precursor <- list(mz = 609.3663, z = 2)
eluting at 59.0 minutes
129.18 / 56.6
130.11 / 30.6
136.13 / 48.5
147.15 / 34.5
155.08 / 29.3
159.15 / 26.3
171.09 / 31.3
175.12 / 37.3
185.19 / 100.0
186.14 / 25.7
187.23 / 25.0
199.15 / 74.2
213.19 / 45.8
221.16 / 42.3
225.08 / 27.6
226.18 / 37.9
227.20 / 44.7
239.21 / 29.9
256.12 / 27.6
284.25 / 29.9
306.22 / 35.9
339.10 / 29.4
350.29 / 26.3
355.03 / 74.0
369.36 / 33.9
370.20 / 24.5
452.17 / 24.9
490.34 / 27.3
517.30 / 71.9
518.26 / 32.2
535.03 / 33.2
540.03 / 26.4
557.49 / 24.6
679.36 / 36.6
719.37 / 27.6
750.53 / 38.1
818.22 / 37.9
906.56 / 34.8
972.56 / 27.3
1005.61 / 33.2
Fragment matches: 147.15 (y1); 452.17 (y4); 679.36 (y7); 750.53 (y8); 906.56 (y10); 1005.61 (y11); 213.19 (b2); 369.36 (b4); 129.18 (y1-H2O); 185.19 (a2); 284.25 (a3); 136.13 (immonium Y)
Best match: IVVGVAGGIAAYK
Est. probability: 99%
Chemical formula: C57H96N14O15 | Mass error: +0.1 ppm | Bonds covered: 7 of 12 | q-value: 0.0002 | Protein match: Coenzyme A biosynthesis bifunctional protein CoaBC (coaBC, A0QWT2) | Position in protein: 7-19 | Protein's organism: Mycolicibacterium smegmatis | Order not fixed by the main ion series: I1-V2, G7-I9, A10-Y12

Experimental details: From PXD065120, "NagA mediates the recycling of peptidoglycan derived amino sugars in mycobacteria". Sample origin: Mycolicibacterium smegmatis. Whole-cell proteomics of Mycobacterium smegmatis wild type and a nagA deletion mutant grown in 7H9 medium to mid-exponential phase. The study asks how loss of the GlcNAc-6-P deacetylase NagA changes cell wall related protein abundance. The sample was digested using trypsin. Note that the instrument was Orbitrap Fusion. Fragments were measured at unit resolution, so match them within 0.5 m/z.